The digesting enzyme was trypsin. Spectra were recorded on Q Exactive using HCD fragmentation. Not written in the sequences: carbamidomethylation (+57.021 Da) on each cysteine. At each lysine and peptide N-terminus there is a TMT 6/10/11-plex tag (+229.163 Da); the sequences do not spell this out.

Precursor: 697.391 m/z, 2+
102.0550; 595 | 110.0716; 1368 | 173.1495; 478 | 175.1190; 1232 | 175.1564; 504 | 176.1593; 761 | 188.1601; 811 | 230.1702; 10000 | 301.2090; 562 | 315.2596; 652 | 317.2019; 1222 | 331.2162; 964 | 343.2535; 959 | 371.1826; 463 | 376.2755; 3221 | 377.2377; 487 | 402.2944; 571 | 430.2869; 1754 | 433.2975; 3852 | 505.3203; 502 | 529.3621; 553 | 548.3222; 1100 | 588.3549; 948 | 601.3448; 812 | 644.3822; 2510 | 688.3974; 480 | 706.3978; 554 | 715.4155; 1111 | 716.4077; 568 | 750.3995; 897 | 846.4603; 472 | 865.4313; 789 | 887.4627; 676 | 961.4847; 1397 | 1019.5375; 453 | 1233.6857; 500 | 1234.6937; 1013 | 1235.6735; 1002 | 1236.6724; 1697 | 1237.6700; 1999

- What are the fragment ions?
  376.2755 (y1 +K), 750.3995 (y4 +MEN), 865.4313 (y5 +D), 343.2535 (b1 +L), 430.2869 (b2 +S), 529.3621 (b3 +V), 644.3822 (b4 +D), 601.3448 (y3-H2O), 315.2596 (a1), 402.2944 (a2), 688.3974 (p-H2O²⁺), 102.0550 (imm. E), 230.1702 (intact tag)

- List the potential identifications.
    LSVDMENK: almost certain

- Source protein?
  Sterile alpha motif domain-containing protein 13 (SAMD13, Q5VXD3), residues 22 to 29.

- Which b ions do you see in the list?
  b1, b2, b3 and b4.